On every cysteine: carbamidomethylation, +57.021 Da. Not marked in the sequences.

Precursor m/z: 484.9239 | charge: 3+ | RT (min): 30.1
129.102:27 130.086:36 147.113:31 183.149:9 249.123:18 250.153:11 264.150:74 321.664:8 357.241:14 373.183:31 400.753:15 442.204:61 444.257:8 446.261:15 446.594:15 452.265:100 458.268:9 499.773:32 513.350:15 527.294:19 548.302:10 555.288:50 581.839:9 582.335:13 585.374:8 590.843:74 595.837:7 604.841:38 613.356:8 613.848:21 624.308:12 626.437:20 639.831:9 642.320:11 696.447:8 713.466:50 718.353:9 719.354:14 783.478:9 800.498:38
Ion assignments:
m/z 147.113: y1+
m/z 513.350: y4+
m/z 626.437: y5+
m/z 713.466: y6+
m/z 800.498: y7+
m/z 400.753: y7++
m/z 373.183: b3+
m/z 129.102: y1-H2O+
m/z 130.086: y1-NH3+
m/z 696.447: y6-NH3+
m/z 783.478: y7-NH3+
m/z 639.831: y11-H2O++
m/z 442.204: b4-H3PO4+
m/z 555.288: b5-H3PO4+
m/z 642.320: b6-H3PO4+
m/z 321.664: b6-H3PO4++
m/z 499.773: b9-H3PO4++
m/z 548.302: b10-H3PO4++
m/z 604.841: b11-H3PO4++
m/z 452.265: p-H3PO4+++
m/z 444.257: internal SSLR
Proposed sequence: RTDS[+79.9663]LSSLRPIK
Est. probability: 95%
Mods: phosphorylation on S4
Molecular formula: C58H106N19O22P
Matched intensity: 63%
Backbone bonds with an ion: 6 of 11
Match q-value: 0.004
Protein: Beta-crystallin B2 (CRYBB2, P43320)
Residues: 90-101
Order not shown by the fragments: R1-D3, S4-L5, R9-I11

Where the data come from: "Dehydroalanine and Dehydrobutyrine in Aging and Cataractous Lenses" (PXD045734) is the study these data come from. Taxon: Homo sapiens. Conditions of this sample: material: lens fiber cells; extract: urea-insoluble fraction. Proteins were proteolysed with trypsin. Instrument: Q Exactive (fragmentation by HCD).